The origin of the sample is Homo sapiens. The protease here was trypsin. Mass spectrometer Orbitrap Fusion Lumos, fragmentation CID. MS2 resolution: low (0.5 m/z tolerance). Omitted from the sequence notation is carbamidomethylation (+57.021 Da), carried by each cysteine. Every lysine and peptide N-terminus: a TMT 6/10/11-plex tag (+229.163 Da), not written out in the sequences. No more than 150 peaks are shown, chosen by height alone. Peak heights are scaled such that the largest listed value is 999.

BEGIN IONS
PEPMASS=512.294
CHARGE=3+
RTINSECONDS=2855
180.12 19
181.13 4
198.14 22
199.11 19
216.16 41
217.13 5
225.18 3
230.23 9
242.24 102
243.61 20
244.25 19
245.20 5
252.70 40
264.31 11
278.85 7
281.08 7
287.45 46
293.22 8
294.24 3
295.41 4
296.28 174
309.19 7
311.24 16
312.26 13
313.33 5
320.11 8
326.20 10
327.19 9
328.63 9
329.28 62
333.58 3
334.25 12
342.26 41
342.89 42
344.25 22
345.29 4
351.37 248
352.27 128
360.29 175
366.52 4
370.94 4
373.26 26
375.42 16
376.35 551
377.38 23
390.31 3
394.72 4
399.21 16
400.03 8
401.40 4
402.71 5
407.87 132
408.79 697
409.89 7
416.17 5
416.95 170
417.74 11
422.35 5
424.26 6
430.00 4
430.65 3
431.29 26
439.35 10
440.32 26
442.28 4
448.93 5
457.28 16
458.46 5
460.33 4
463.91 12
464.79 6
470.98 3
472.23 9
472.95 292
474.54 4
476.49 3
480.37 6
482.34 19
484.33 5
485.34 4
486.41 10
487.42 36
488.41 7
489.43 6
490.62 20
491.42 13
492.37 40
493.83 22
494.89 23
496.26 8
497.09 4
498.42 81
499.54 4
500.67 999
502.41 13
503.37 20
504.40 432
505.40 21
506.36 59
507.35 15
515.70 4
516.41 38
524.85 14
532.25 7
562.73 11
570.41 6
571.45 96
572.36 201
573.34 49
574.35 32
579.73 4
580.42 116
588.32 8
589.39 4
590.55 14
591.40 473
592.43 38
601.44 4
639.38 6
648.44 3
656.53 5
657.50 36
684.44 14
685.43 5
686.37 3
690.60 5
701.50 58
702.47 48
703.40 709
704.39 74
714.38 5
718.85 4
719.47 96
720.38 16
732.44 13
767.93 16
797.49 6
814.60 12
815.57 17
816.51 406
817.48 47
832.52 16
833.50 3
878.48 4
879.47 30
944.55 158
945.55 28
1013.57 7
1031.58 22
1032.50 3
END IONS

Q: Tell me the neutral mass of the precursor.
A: 1533.860 Da, from (m/z − 1.00728) × 3.

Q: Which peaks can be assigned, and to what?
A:
* 376.35 = y1
* 504.40 = y2
* 252.70 = y2^2
* 591.40 = y3
* 296.28 = y3^2
* 719.47 = y4
* 360.29 = y4^2
* 416.95 = y5^2
* 572.36 = b3
* 703.40 = b4
* 816.51 = b5
* 408.79 = b5^2
* 944.55 = b6
* 472.95 = b6^2
* 1031.58 = b7
* 516.41 = b7^2
* 487.42 = y2-NH3
* 351.37 = y4-H2O^2
* 407.87 = y5-H2O^2
* 571.45 = b8-H2O^2
* 377.38 = y1 iso1
* 488.41 = y2-NH3 iso1
* 505.40 = y2 iso1
* 592.43 = y3 iso1
* 704.39 = b4 iso1
* 720.38 = y4 iso1
* 817.48 = b5 iso1
* 1032.50 = b7 iso1

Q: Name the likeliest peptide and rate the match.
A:
1. ENVMLQSQK | 99%